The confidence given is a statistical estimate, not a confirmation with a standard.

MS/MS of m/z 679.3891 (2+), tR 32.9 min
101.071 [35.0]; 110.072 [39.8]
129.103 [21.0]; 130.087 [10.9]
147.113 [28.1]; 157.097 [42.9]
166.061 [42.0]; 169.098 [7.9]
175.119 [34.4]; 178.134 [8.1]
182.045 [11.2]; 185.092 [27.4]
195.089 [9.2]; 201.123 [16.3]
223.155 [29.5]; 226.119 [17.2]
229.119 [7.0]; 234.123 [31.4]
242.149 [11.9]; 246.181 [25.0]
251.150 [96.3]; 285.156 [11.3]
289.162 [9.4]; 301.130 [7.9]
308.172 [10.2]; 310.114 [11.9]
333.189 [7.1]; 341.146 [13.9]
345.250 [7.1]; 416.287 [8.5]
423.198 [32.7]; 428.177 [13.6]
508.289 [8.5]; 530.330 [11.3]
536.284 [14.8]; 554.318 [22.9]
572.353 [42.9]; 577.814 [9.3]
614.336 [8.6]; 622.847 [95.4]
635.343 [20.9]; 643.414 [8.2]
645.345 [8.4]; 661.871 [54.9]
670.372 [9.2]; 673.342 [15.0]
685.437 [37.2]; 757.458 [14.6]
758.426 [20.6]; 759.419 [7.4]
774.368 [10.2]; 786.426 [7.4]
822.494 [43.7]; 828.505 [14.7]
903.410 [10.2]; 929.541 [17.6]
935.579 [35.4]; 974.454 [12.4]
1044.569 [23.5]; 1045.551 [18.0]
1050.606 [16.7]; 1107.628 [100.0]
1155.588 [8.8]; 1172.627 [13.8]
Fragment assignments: 175.119 [y1 +R], 572.353 [y5], 685.437 [y6 +L], 822.494 [y7 +H], 935.579 [y8 +L], 1050.606 [y9 +D], 1107.628 [y10 +G], 554.318 [y10++], 622.847 [y11++ +H], 251.150 [b2 +LH], 308.172 [b3 +G], 423.198 [b4 +D], 536.284 [b5 +L], 673.342 [b6 +H], 786.426 [b7 +L], 614.336 [y11-NH3++], 223.155 [a2], 508.289 [a5], 645.345 [a6], 758.426 [a7], 195.089 [int. HG], 201.123 [int. DL-CO], 229.119 [int. DL], 285.156 [int. GQV], 310.114 [int. HGD], 101.071 [imm(Q)], 110.072 [imm(H)]
Likeliest peptide: LHGDLHLGQVLR
Confidence in the match: 99%
Formula: C60H100N20O16
Monoisotopic mass: 1356.7626 Da
Observed mass: 1356.764 Da
Stretches of unproven order: G8-L11
Probable co-eluting peptide: SPQDTANLNAVVK (2+), giving 147.113 [y1], 185.092 [b2], 246.181 [y2], 345.250 [y3], 416.287 [y4], 428.177 [b4], 530.330 [y5], 643.414 [y6], 757.458 [y7], 929.541 [y9], 1044.569 [y10], 1172.627 [y11]

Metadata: The sample under study is from Frankia alni ACN14a. The sample: strain: ACN14a. Enzyme: trypsin. Source instrument: Q Exactive.